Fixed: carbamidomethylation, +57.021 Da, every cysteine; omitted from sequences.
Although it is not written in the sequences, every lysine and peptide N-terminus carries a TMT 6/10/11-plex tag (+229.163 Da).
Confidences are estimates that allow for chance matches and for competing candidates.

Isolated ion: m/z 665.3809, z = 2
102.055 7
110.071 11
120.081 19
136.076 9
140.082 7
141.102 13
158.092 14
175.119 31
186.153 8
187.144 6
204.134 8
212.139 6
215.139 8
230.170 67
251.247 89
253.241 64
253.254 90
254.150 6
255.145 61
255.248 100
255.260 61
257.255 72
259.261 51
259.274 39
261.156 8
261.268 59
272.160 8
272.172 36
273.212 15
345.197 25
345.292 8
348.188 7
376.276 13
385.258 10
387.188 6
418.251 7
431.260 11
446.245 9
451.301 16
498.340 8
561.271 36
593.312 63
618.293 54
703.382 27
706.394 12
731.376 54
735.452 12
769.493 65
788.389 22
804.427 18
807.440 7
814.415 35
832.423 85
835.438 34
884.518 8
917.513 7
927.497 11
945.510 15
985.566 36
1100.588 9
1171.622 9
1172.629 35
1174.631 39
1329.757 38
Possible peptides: {"DTDGLTILPR": 0.99}
Molecular formula: C55[13C]4H101N14[15N]O19
Matched intensity: 43%
Backbone bonds with an ion: 9 of 9
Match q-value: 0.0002
Taxon: Mytilus galloprovincialis
Precursor neutral mass: 1328.747 Da
Interpreted peaks: 158.09 y1-17, 175.12 y1, 230.17 whole tag, 254.15 GLT-18 internal, 255.15 y2-17, 272.16 GLT internal, 272.17 y2, 345.20 b1, 385.26 y3, 387.19 TDGL internal, 418.25 a2, 446.25 b2, 498.34 y4, 561.27 b3, 618.29 b4, 703.38 a5, 731.38 b5, 769.49 y7, 804.43 a6, 814.42 b6-18, 832.42 b6, 884.52 y8, 917.51 a7, 927.50 b7-18, 945.51 b7, 985.57 y9, 1329.76 parent

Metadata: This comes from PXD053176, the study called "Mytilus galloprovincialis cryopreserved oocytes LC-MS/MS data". The analysed material came from Mytilus galloprovincialis. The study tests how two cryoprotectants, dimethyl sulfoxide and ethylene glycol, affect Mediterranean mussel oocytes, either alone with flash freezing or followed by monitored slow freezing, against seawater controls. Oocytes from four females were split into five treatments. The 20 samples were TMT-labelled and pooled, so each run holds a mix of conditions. The sample: material: oocytes; multiplexed conditions: seawater control, DMSO 1.5 M, ethylene glycol 1.5 M, each cryoprotectant with flash freezing or monitored slow freezing; fraction: 3. Enzyme: trypsin. The mass spectrometer used for acquisition was LTQ Orbitrap Elite.